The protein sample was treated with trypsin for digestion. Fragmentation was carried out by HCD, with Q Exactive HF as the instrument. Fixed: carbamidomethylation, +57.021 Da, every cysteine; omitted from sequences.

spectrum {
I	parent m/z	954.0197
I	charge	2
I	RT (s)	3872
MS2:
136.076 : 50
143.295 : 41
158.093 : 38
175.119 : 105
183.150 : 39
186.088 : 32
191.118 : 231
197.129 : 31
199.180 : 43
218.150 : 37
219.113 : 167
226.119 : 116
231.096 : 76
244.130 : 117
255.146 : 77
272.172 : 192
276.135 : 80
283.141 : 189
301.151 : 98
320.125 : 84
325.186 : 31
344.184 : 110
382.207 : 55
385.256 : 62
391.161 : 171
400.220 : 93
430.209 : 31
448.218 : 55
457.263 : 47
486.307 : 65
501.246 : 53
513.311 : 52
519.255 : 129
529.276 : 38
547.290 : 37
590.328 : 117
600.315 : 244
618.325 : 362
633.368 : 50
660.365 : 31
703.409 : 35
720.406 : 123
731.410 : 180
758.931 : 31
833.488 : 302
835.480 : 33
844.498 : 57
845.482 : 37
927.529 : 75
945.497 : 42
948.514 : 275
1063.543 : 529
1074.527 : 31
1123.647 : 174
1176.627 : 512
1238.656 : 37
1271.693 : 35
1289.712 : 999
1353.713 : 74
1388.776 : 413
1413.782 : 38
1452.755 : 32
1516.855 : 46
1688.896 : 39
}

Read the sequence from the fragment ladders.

The uncharged mass of the precursor at m/z 954.0197 (2+) is 1906.025 Da.

y ions, from the C-terminus, starting at water plus a proton (19.018):
y1 175.119: +156.101 = R
y2 272.172: +97.053 = P
y3 385.256: +113.084 = L/I
y4 486.307: +101.051 = T
y5 633.368: +147.061 = F
y6 720.406: +87.038 = S
y7 833.488: +113.082 = L/I
y8 948.514: +115.026 = D
y9 1063.543: +115.029 = D
y10 1176.627: +113.084 = L/I
y11 1289.712: +113.085 = L/I
y12 1388.776: +99.064 = V
End of the y ladder to MH+: 518.26 = a gap that this step does not resolve

From the N-terminus, the b series, with one proton (1.007) as its origin:
b2 219.113: +218.106 = a mass that would fit A + F
b3 276.135: +57.022 = G
b4 391.161: +115.026 = D
b5 519.255: +128.094 = K
b6 618.325: +99.070 = V
b7 731.410: +113.085 = L/I
b8 844.498: +113.088 = L/I

Result: [218.106 Da]GDKVLLDDLSFTLPR, incomplete where a mass is shown. Leu and Ile weigh the same, so both are written L.

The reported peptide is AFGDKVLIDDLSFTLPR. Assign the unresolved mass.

Gap 218.106 -> AF (218.106)
Its calculated mass is 1906.020 Da, and the precursor gives 1906.025.

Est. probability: 0.99
Interpreted peaks: 175.119 y1, 272.172 y2, 385.256 y3, 486.307 y4, 633.368 y5, 720.406 y6, 833.488 y7, 948.514 y8, 1063.543 y9, 1176.627 y10, 1289.712 y11, 1388.776 y12, 219.113 b2, 276.135 b3, 391.161 b4, 519.255 b5, 618.325 b6, 731.410 b7, 844.498 b8, 158.093 y1-17, 255.146 y2-17, 1271.693 y11-18, 501.246 b5-18, 600.315 b6-18, 191.118 a2, 590.328 a6, 703.409 a7, 945.497 precursor-17^2, 244.130 internal-DK, 301.151 internal-GDK, 320.125 internal-FGD, 400.220 internal-GDKV, 448.218 internal-FGDK